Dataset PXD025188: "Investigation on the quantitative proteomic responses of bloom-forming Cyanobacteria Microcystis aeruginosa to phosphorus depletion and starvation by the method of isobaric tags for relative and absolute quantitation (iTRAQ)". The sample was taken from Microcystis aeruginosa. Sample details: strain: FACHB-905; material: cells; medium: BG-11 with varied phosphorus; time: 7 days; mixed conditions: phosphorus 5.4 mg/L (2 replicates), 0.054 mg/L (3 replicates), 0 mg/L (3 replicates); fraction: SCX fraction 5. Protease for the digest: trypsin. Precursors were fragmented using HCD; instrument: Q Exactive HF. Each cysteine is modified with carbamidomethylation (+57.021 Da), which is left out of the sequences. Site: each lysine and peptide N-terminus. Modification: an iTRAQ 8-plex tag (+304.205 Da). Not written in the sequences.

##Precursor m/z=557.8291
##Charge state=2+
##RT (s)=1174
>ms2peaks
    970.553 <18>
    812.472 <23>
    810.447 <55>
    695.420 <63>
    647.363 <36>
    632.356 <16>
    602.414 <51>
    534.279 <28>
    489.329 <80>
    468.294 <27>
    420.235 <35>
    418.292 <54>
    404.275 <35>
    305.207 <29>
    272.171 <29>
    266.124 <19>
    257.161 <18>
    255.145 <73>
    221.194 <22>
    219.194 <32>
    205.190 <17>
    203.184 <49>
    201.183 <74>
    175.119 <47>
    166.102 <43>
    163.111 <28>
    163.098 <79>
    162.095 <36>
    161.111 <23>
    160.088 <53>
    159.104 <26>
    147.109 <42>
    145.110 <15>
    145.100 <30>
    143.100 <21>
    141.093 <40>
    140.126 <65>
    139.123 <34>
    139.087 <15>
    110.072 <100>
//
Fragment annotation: 175.119 (y1) | 255.145 (y2-17) | 272.171 (y2) | 420.235 (b1) | 468.294 (y4) | 534.279 (b3) | 647.363 (b4) | 695.420 (y7)
Possible identities:
1. DGGIPVPR - 99%
Mods: only the fixed ones
Molecular formula: C42[13C]7H83N14[15N]O14
Monoisotopic mass: 1113.6449 Da
Error: -1.1 ppm
Matched intensity: 22%
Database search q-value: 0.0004
Protein: Cyanophycin synthetase (cphA, B0JJC6)
Location: 229-236
Protein's organism: Microcystis aeruginosa